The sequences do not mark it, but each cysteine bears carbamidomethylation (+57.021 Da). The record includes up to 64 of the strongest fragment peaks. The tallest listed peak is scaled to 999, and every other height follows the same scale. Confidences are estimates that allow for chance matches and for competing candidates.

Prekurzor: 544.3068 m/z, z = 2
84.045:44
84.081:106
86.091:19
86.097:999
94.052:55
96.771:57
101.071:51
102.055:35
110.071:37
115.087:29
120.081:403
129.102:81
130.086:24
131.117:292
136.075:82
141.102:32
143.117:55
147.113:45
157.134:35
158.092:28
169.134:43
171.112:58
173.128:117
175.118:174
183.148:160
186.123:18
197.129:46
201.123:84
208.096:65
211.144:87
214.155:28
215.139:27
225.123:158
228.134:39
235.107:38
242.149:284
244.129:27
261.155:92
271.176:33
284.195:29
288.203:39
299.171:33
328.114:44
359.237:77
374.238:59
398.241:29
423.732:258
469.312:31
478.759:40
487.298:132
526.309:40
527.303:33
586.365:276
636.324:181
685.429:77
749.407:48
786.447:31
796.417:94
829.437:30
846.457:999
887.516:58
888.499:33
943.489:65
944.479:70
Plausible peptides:
1) LQPLFQWR - 95%
Mods: none
Monoisotopic mass: 1086.5974 Da
Matched intensity: 57%
Precursor neutral mass: 1086.599 Da
Residues whose order the peaks leave open: L1-Q2, F5-W7
Marked peaks:
mz,ion
84.045,immonium Q-NH3
86.097,immonium L/I
101.071,immonium Q
120.081,immonium F
158.092,y1-NH3
175.118,y1
183.148,PL-CO internal
211.144,PL internal
214.155,a2
225.123,b2-NH3
242.149,b2
423.732,y6^2
636.324,y4
749.407,y5
829.437,y6-NH3
846.457,y6

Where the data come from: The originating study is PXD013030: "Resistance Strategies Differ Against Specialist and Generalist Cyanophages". Experimental condition: organism: Synechococcus; treatment: cyanophage infection. Proteins were subjected to digestion with trypsin. Fragmentation was carried out by HCD, with Q Exactive as the instrument.